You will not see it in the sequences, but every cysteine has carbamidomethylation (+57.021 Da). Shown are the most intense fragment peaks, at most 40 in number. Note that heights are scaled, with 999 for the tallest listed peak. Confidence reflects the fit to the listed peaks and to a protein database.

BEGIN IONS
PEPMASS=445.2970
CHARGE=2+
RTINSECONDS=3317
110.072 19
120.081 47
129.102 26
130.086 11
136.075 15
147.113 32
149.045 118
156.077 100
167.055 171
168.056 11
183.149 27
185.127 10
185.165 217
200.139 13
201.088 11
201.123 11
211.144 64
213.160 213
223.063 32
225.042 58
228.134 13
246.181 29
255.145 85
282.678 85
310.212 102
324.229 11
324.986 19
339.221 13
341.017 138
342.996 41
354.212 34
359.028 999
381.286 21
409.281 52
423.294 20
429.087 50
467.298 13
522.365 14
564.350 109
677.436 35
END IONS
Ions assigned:
ion	m/z
y1	156.077
y2	255.145
y3	354.212
y4	467.298
y5	564.350
y5^2+	282.678
y6	677.436
y6^2+	339.221
b2	213.160
b4	423.294
a2	185.165
internal VIP	310.212
internal IPL	324.229
internal PLVV	409.281
imm(H)	110.072
Candidate peptides:
1. LVIPLVVH (secure)
Mods: none; Calculated mass: 888.5797 Da; Mass error: -0.3 ppm; Explained intensity: 36%; Backbone bonds with an ion: 6 of 7; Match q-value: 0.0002; Organism: Homo sapiens; Peptide ends: one end was not made by the enzyme; Residues whose order the peaks leave open: L1-V2

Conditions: Species sampled: Homo sapiens. Conditions of this sample: strain: HEK293T; material: cell lysate; extract: anti-FLAG immunoprecipitate, 3×FLAG peptide eluate; time: 48 h after transfection. Digestion protease: trypsin. Which instrument and fragmentation? Q Exactive HF and HCD.